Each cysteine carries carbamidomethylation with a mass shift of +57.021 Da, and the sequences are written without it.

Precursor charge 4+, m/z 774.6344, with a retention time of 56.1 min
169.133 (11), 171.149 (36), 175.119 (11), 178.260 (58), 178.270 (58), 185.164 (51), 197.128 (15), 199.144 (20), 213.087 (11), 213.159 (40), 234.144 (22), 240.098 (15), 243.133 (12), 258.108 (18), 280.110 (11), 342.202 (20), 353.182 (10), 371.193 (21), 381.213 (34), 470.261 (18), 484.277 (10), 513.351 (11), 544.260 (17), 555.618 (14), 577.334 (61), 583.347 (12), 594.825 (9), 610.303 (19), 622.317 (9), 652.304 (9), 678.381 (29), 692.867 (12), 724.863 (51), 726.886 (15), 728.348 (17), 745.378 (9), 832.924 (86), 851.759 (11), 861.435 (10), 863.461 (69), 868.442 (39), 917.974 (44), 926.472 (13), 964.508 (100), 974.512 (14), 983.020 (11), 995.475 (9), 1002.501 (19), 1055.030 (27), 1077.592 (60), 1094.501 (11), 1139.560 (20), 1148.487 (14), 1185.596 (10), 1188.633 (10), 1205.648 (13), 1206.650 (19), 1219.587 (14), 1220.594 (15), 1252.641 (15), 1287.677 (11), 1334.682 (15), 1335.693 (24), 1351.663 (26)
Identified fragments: 171.149 = a2, 175.119 = y1, 199.144 = b2, 513.351 = y4, 544.260 = b5, 555.618 = y14^3, 726.886 = y12^2, 728.348 = b7, 832.924 = y14^2, 868.442 = y15^2, 917.974 = y16^2, 974.512 = y17^2, 1002.501 = y8, 1139.560 = y9, 1148.487 = b10, 1219.587 = y21-NH3^2, 1252.641 = y10, 1334.682 = y11-NH3, 1335.693 = y11-NH3+i
Assignment: VVETDPSPYCIVAPDTVIHCE[Methyl]GEPIKR
Posterior probability: 45%
Alternatives: VVETDPSPYCIVAPDTVIHCEGE[Methyl]PIKR (confidence 45%)
Protein match: Transitional endoplasmic reticulum ATPase (VCP, A0A096P194)
Residues: 165-191

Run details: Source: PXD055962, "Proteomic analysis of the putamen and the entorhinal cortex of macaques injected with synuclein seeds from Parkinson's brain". Sample details: organism: Papio (baboon). For digestion, trypsin was used. Instrument: Orbitrap Fusion Lumos, HCD.